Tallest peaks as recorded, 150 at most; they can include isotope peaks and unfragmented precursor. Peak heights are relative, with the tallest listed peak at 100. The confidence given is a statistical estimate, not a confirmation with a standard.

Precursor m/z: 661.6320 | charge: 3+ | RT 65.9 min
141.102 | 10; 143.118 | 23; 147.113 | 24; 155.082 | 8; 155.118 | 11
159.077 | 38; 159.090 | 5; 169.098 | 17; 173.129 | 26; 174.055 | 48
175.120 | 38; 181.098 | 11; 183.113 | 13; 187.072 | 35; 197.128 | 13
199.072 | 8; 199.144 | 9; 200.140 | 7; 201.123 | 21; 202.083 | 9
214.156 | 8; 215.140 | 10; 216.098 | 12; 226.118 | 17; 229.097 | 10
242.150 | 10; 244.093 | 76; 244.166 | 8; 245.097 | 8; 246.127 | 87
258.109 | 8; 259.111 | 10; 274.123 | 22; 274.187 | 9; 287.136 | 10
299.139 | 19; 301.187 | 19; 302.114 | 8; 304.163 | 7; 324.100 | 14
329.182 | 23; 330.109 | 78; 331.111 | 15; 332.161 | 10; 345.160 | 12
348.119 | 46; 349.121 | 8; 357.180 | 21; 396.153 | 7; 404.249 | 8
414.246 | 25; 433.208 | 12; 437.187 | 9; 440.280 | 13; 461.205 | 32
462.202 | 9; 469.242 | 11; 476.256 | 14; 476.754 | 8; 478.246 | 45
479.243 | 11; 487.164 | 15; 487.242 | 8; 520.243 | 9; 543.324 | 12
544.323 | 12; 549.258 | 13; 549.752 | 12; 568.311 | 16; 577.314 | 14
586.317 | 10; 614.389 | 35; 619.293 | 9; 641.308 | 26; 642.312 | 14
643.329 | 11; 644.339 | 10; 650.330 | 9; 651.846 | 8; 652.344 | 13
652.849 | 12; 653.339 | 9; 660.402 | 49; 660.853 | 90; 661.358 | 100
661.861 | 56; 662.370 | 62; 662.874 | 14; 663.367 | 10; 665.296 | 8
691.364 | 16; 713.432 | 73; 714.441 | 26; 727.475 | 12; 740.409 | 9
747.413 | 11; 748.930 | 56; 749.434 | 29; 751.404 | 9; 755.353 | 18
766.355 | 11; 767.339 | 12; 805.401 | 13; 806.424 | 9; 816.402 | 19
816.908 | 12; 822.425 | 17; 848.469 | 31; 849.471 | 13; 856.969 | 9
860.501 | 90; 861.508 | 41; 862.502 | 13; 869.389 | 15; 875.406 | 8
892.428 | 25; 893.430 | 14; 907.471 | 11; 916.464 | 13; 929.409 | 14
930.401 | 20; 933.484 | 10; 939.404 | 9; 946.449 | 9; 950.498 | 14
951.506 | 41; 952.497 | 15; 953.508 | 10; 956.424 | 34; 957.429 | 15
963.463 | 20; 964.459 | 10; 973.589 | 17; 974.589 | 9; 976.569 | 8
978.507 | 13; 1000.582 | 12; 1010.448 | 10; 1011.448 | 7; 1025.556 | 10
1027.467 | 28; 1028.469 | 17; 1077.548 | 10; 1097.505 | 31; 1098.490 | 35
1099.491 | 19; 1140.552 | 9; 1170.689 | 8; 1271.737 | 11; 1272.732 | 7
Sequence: DAGIYYC[+57.0215]LASNNYGM[+15.9949]VR
Confidence: secure, 99%
Runners-up: none
Modified residues: carbamidomethylation on C7 and oxidation on M15
Error: +4.0 ppm
Explained intensity: 24%
Backbone bonds with an ion: 13 of 16
Protein's organism: Homo sapiens
Order not shown by the fragments: D1-A2, Y6-C7, G14-M15
Fragment assignments:
244.093: b3
478.246: y4
175.120: y1
159.077: a2
187.072: b2
956.424: b8
1027.467: b9
641.308: y5
414.246: y4-CH4SO
892.428: y8-CH4SO
329.182: a4
357.180: b4
963.463: y9-CH4SO
755.353: y6
1028.469: b9 M+1
487.164: internal YYC[+57.0215]
957.429: b8 M+1
869.389: y7
893.430: y8-CH4SO M+1
577.314: y5-CH4SO
642.312: y5 M+1
805.401: y7-CH4SO
345.160: internal C[+57.0215]LA
216.098: a3
242.150: internal AGI
964.459: y9-CH4SO M+1
1010.448: y9-NH3
1140.552: y10
520.243: b5
939.404: y8-NH3
274.187: y2
437.187: internal YC[+57.0215]L
665.296: b6-H2O
245.097: b3 M+1
1011.448: y9-NH3 M+1

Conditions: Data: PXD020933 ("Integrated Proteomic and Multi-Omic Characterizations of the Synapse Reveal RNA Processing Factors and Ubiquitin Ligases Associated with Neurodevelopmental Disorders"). The study covers Homo sapiens and Mus musculus. The study maps the composition of the excitatory synapse by proteomics of postsynaptic density (PSD) preparations from human iPSC-derived induced neurons and third-trimester fetal human cortex. It also maps the interactors of the neurodevelopmental disorder proteins CUL3 and DDX3X by immunoprecipitation from adult mouse cortex, with IgG as control. Conditions of this sample: strain: hiPSC-derived induced neurons; material: induced neurons; time: 3 weeks; extract: postsynaptic density fraction. Proteolytic enzyme: trypsin. Recorded with HCD fragmentation (instrument: Q Exactive).